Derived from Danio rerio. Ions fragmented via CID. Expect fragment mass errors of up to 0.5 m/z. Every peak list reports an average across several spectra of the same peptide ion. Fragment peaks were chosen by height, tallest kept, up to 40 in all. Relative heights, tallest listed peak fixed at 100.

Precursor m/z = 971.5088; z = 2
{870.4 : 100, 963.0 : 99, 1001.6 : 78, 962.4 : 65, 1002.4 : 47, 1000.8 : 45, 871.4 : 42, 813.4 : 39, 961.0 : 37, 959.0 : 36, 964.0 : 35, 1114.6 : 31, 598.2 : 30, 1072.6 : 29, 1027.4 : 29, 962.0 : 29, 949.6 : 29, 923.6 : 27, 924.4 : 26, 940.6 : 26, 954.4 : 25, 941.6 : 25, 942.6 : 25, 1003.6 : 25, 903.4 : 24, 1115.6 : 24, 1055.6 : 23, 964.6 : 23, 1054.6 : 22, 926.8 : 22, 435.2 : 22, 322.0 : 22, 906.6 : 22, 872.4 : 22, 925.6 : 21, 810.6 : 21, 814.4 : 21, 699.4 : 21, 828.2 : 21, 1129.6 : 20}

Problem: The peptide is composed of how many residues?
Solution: Number of residues: 17.

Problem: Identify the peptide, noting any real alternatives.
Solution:
1. LNATISDLIMGNTYIFR 0.99

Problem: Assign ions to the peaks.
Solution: 322.0 y2 +FR | 435.2 y3 +I | 598.2 y4 +Y | 699.4 y5 +T | 813.4 y6 +N | 870.4 y7 +G | 1001.6 y8 +M | 1114.6 y9 +I | 1072.6 b10 | 1129.6 b11 +G | 810.6 b8-H2O | 923.6 b9-H2O | 1054.6 b10-H2O | 1055.6 b10-NH3 | 963.0 precursor-H2O 2+ | 814.4 y6 isotope | 871.4 y7 isotope | 1002.4 y8 isotope | 1115.6 y9 isotope

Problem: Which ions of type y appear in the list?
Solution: y2, y3, y4, y5, y6, y7, y8 and y9.

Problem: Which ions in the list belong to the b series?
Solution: b10 and b11.

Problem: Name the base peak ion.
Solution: The m/z 870.4 peak is y7, meaning the last 7 residues (GNTYIFR), charge 1+.